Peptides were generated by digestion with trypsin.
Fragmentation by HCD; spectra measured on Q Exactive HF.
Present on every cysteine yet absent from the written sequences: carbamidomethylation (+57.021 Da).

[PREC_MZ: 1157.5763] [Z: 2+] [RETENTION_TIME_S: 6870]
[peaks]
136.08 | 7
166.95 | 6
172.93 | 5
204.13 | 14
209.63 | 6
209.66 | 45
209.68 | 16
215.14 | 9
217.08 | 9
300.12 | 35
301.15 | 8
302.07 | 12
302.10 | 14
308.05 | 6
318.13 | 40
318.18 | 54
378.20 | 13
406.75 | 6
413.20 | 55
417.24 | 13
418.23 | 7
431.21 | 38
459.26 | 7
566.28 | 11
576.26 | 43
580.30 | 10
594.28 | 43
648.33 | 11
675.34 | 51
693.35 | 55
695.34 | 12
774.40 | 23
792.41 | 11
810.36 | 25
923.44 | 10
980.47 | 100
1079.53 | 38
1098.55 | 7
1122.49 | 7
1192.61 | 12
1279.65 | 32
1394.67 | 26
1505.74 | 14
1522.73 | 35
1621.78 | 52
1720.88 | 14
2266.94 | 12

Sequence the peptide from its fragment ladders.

Given a precursor m/z of 1157.5763 and a charge of 2+, the neutral mass equals 2313.138 Da.

Starting from water plus a proton (19.018), the y series reads from the C-terminus:
y2 204.13: +185.11 = perhaps G + K (order unknown)
y3 318.18: +114.05 = N
y4 417.24: +99.06 = V
y5 580.30: +163.06 = Y
y6 695.34: +115.04 = D
y7 810.36: +115.02 = D
y8 923.44: +113.08 = L/I
y9 980.47: +57.03 = G
y10 1079.53: +99.06 = V
y11 1192.61: +113.08 = L/I
y12 1279.65: +87.04 = S
y13 1394.67: +115.02 = D
y14 1522.73: +128.06 = Q
y15 1621.78: +99.05 = V
Mass difference, last y ion to MH+: 692.37 = residues not identified by this step

b series, N-terminal end first, starting from the mass of a proton (1.007):
b2 217.08: +216.07 = perhaps D + T, or E + S (order unknown)
b3 318.13: +101.05 = T
b4 431.21: +113.08 = L/I
b5 594.28: +163.07 = Y
b6 693.35: +99.07 = V
b7 792.41: +99.06 = V

Together the steps give <gap 216.07>TLYVVQDSLVGLDDYVN<gap 185.11>, with each open stretch written as its mass. Any L could be I.

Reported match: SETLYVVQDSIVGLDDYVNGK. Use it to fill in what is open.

216.07 Da is SE, whose residues add up to 216.075.
185.11 Da is GK, whose residues add up to 185.116.
Its calculated mass is 2313.138 Da, and the precursor gives 2313.138.

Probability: 99%
What each peak is: [(136.08, "imm Y"), (204.13, "y2"), (217.08, "b2"), (300.12, "b3-H2O"), (301.15, "y3-NH3"), (318.13, "b3"), (318.18, "y3"), (378.20, "internal TLY"), (413.20, "b4-H2O"), (417.24, "y4"), (431.21, "b4"), (566.28, "a5"), (576.26, "b5-H2O"), (580.30, "y5"), (594.28, "b5"), (675.34, "b6-H2O"), (693.35, "b6"), (695.34, "y6"), (774.40, "b7-H2O"), (792.41, "b7"), (810.36, "y7"), (923.44, "y8"), (980.47, "y9"), (1079.53, "y10"), (1192.61, "y11"), (1279.65, "y12"), (1394.67, "y13"), (1522.73, "y14"), (1621.78, "y15"), (1720.88, "y16")]